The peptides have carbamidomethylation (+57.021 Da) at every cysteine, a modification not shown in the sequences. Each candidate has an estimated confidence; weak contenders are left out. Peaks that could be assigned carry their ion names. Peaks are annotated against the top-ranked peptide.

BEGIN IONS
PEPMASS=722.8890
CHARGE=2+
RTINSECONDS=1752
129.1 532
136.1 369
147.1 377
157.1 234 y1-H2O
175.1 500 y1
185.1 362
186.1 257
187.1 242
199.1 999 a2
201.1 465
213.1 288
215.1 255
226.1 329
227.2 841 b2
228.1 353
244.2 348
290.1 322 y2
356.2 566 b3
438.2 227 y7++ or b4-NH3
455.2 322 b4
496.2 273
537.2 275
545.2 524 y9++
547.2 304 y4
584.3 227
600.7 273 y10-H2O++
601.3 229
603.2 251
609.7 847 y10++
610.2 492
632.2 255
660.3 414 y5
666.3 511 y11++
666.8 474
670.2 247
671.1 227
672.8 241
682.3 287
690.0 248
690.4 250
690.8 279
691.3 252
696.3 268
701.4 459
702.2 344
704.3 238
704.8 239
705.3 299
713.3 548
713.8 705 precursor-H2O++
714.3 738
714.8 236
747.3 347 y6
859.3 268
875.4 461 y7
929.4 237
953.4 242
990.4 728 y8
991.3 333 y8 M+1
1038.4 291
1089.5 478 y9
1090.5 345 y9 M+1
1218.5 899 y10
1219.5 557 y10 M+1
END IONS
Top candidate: IIEVDQSLKEDR (confident)
Formula: C61H105N17O23
Monoisotopic mass: 1443.7569 Da
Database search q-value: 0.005
Residues the ladder does not order: K9-E10

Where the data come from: The sample was digested using trypsin. Acquisition was done on Orbitrap Fusion. Low-resolution MS/MS; allow 0.5 m/z on fragment masses.